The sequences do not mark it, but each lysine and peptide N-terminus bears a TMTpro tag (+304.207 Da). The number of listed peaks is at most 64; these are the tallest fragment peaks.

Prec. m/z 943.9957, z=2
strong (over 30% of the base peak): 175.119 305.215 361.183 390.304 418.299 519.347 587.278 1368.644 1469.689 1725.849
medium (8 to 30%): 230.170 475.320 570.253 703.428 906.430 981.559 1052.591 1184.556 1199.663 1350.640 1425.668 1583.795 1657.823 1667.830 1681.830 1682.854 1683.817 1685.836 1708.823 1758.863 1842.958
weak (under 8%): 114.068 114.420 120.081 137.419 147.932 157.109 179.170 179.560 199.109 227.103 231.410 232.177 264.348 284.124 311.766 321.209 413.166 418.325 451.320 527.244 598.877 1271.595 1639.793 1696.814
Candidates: unknown
Observed mass: 1885.977 Da

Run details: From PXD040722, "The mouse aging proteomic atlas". In terms of species, the sample is from Mus musculus. Conditions of this sample: strain: C57BL/6J; genotype: wild type; mixed in run: ages 6, 15, 24 and 30 months. Digestion enzyme: trypsin. Note that the instrument was Orbitrap Fusion Lumos.